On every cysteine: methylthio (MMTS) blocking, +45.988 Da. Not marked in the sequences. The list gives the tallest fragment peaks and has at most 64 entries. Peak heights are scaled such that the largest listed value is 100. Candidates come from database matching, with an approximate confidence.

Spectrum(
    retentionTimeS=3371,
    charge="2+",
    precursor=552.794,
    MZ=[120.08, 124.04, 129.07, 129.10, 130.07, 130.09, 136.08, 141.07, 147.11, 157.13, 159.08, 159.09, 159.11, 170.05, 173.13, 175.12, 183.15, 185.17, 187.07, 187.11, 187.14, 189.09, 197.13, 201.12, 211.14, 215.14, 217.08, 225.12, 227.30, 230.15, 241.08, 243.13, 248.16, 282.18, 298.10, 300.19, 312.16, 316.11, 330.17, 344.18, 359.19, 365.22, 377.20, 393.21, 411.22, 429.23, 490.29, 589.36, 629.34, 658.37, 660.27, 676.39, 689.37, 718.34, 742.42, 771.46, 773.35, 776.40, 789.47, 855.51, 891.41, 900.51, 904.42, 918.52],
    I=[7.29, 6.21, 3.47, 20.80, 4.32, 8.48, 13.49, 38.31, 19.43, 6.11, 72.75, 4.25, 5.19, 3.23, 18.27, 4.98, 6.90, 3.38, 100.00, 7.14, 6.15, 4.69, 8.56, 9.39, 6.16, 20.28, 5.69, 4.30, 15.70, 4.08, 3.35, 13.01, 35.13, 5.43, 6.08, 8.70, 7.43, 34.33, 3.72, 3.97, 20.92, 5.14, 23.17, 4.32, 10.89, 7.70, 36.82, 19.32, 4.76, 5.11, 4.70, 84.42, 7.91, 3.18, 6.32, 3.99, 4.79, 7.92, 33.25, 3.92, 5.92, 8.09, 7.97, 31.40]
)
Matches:
  GEELSVIETK | confident, 99%
Modifications: none; Molecular formula: C47H81N11O19; Bond coverage: 8 of 9; Neutral mass: 1103.573 Da
Assigned peaks:
129.10,y1-H2O
130.09,y1-NH3
147.11,y1
159.08,a2
159.11,internal-SV-CO
173.13,internal-LS-CO
187.07,b2
187.11,internal-SV
201.12,internal-LS
215.14,internal-EL-CO
225.12,internal-EL-H2O
230.15,y2-H2O
243.13,internal-EL
248.16,y2
282.18,internal-LSV-H2O
298.10,b3-H2O
300.19,internal-LSV
312.16,internal-ELS-H2O
316.11,b3
330.17,internal-ELS
344.18,internal-IET
359.19,y3-H2O
377.20,y3
429.23,internal-ELSV
490.29,y4
589.36,y5
658.37,y6-H2O
676.39,y6
771.46,y7-H2O
789.47,y7
900.51,y8-H2O
918.52,y8

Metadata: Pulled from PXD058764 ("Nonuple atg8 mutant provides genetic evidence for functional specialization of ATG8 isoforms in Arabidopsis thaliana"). The sample material stems from Arabidopsis thaliana. Sample details: strain: Col-0; material: seedlings, 7-day-old; extract: streptavidin pull-down of biotinylated proteins, on-bead trypsin digest. The sample was digested using trypsin. The spectra come from Orbitrap Exploris 480, and fragmentation was by HCD.